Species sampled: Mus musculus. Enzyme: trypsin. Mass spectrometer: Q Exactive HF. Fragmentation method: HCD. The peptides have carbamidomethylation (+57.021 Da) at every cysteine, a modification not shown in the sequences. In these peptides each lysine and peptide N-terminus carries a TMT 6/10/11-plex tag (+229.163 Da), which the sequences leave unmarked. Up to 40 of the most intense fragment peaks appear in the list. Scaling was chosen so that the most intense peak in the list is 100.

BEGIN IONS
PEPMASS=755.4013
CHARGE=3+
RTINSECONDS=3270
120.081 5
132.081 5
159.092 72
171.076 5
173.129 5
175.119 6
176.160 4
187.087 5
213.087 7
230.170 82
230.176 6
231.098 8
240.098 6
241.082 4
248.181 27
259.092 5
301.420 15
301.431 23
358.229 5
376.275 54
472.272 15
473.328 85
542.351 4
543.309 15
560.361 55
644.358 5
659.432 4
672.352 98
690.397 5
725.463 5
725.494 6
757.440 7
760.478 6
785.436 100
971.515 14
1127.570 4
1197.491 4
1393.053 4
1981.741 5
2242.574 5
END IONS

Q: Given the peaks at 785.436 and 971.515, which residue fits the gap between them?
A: A difference of 186.079 is observed; it matches tryptophan (W), residue mass 186.079.

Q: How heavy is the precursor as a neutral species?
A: Taking the proton mass 1.00728 off the m/z and then multiplying by 3 gives 2263.182 Da.

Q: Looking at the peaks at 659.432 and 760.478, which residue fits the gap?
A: Peak-to-peak difference 101.046; matches threonine (T), residue mass 101.048.

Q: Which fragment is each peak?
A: 376.28 y1 +K, 473.33 y2 +P, 560.36 y3 +S, 659.43 y4 +V, 760.48 y5 +T, 358.23 b1 +Q, 472.27 b2 +N, 543.31 b3 +A, 672.35 b4 +E, 785.44 b5 +I, 971.52 b6 +W, 542.35 y3-H2O, 1127.57 b8-H2O, 644.36 a4, 757.44 a5, 213.09 TE-H2O internal, 231.10 TE internal, 241.08 EE-H2O internal, 259.09 EE internal, 159.09 W immonium, 230.17 intact tag

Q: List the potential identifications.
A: QNAEIWSSTEETVSPK
Confidence: 0.99

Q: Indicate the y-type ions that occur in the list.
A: y1, y2, y3, y4 and y5.

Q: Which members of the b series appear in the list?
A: b1, b2, b3, b4, b5 and b6.

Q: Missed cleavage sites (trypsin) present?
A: No site was missed.

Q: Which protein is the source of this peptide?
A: Sorbin and SH3 domain-containing protein 2 (Sorbs2, Q3UTJ2), residues 443 to 458.